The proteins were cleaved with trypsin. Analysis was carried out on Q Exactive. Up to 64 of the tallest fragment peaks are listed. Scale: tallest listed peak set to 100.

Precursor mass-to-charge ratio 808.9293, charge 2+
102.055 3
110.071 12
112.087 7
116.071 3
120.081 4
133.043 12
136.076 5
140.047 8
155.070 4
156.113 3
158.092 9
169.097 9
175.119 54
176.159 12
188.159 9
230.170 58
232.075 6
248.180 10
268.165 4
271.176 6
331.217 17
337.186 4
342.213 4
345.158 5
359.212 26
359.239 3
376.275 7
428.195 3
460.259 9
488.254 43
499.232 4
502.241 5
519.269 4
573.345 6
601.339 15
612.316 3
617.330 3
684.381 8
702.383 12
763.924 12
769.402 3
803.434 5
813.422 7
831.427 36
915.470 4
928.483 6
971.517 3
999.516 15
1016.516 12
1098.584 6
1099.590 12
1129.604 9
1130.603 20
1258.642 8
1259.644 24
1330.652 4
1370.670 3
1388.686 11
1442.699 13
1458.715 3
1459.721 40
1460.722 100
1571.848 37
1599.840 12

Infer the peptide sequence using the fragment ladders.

The precursor at m/z 808.9293, charge 2+, has a neutral mass of 1615.844 Da.

Reading from the C-terminal end, the y series starts at water plus a proton (19.018):
y1 175.119: +156.101 = R
y3 359.239: +184.120 = possibly A + L/I (order not shown)
y4 519.269: +160.030 = C(+57.02)
y? 915.470: +396.201 = a gap of unknown composition
y? 1016.516: +101.046 = T
y? 1129.604: +113.088 = L/I
Between the last y ion and the whole peptide (MH+): 487.25 = maybe E + E, after taking off the terminal +229.16

b series, N-terminal end first, starting from the mass of a proton (1.007):
b1 359.212: +358.205 = E with the terminal +229.16
b2 488.254: +129.042 = E
b3 601.339: +113.085 = L/I
b4 702.383: +101.044 = T
b5 831.427: +129.044 = E
b6 928.483: +97.056 = P
b7 999.516: +71.033 = A
b8 1098.584: +99.068 = V

Partial sequence: [TMT6plex]-EELTEPAVC[Carbamidomethyl]<184.120>R. Read L as L or I.

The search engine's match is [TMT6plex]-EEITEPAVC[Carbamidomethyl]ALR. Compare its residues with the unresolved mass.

- AL: calculated 184.121, observed 184.120
Whole peptide: calculated 1615.844 Da, measured 1615.844.

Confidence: secure
Peak annotations: 102.055 = immonium E, 112.087 = immonium R-NH3, 133.043 = immonium C(cam), 158.092 = y1-NH3, 175.119 = y1, 230.170 = intact tag, 268.165 = internal-PAV, 271.176 = y2-NH3, 331.217 = a1, 342.213 = y3-NH3, 345.158 = internal-C[Carbamidomethyl]AL, 359.212 = b1, 359.239 = y3, 428.195 = internal-PAVC[Carbamidomethyl], 460.259 = a2, 488.254 = b2, 499.232 = internal-PAVC[Carbamidomethyl]A, 502.241 = y4-NH3, 519.269 = y4, 573.345 = a3, 601.339 = b3, 612.316 = internal-PAVC[Carbamidomethyl]AL, 684.381 = b4-H2O, 702.383 = b4, 769.402 = y7-NH3, 803.434 = a5, 813.422 = b5-H2O, 831.427 = b5, 915.470 = y8, 928.483 = b6, 971.517 = a7, 999.516 = b7, 1016.516 = y9, 1098.584 = b8, 1129.604 = y10